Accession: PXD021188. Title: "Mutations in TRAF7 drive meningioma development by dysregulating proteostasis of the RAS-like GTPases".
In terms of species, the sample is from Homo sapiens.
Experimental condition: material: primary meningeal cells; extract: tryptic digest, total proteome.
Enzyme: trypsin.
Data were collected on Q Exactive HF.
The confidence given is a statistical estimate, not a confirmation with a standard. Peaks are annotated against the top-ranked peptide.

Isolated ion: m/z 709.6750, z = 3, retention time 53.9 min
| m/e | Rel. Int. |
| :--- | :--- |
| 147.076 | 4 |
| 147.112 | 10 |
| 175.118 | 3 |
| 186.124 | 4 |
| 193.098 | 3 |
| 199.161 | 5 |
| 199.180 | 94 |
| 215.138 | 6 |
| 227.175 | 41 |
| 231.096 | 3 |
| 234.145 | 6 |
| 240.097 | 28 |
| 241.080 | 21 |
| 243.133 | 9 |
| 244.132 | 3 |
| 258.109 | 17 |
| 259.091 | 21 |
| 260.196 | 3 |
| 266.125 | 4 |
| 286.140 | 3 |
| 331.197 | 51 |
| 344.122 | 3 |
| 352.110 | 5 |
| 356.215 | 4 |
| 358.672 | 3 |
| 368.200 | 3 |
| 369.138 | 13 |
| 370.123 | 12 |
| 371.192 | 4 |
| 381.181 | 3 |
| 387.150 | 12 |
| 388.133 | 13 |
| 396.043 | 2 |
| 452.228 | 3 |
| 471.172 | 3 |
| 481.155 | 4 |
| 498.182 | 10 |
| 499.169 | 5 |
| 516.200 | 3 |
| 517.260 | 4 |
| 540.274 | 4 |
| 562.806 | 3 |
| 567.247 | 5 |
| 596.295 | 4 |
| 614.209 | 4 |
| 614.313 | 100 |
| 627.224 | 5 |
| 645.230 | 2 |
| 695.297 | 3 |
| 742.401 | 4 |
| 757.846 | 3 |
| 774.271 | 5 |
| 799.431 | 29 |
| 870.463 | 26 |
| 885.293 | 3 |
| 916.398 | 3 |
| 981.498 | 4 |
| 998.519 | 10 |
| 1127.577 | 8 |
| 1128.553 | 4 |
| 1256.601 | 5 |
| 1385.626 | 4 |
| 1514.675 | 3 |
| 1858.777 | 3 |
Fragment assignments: 147.11 [y1] | 186.12 [int. GK] | 199.18 [a2] | 215.14 [int. LE-CO] | 227.18 [b2] | 231.10 [int. EE-CO] | 234.15 [y2] | 240.10 [int. EQ-H2O] | 241.08 [int. EE-H2O] | 243.13 [int. LE] | 258.11 [int. EQ] | 259.09 [int. EE] | 331.20 [y3] | 356.22 [b3] | 369.14 [int. EQE-H2O] | 370.12 [int. EEE-H2O] | 371.19 [int. LEQ] | 387.15 [int. EQE] | 388.13 [int. EEE] | 517.26 [y5] | 596.30 [b5-NH3] | 614.31 [y6] | 742.40 [y7] | 757.85 [y14(2+)] | 799.43 [y8] | 870.46 [y9] | 981.50 [y10-NH3] | 998.52 [y10] | 1127.58 [y11] | 1256.60 [y12] | 1385.63 [b12] | 1514.68 [y14]
Possible identities:
1. ILEQEEEEEQAGKPGEPSK, 0.99
Modified residues: none
Theoretical neutral mass: 2126.0015 Da
Error: +0.8 ppm
Bond coverage: 14 of 18
Stretches of unproven order: Q4-E5, G15-E16